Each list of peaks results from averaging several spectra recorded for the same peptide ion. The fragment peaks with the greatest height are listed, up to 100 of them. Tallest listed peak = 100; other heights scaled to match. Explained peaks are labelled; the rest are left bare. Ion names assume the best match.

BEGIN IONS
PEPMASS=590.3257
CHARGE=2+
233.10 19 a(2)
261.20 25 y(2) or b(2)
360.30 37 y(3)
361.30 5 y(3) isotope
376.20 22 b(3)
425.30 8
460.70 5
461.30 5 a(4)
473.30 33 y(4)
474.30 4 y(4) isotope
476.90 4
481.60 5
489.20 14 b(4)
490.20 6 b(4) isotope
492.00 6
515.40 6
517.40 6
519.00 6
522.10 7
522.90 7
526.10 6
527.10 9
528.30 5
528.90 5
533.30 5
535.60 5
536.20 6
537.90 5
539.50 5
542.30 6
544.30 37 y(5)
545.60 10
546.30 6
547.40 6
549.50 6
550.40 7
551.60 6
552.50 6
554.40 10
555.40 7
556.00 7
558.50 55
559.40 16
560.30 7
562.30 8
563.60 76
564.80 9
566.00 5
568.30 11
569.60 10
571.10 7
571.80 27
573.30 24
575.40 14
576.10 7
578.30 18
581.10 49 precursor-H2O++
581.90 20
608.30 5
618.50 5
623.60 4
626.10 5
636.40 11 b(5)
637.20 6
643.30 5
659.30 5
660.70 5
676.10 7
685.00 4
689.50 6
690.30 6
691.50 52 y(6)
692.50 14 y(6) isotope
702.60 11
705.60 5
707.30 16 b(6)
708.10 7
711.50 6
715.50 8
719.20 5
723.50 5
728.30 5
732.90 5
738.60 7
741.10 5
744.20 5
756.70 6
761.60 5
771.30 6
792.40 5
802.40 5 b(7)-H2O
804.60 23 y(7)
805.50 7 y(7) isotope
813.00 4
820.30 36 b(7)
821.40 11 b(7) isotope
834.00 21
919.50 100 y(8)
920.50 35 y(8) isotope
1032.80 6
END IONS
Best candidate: M[Oxidation]IDLFAIVNK (confident)
Elemental formula: C54H90N12O15S
Intensity explained: 45%
Source protein: Signal recognition particle receptor subunit alpha homolog (srp101, O43032)
Protein's organism: Schizosaccharomyces pombe

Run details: The sample analysed here came from Schizosaccharomyces pombe. Ions fragmented via CID. Fragment masses are of low resolution, good to about 0.5 m/z.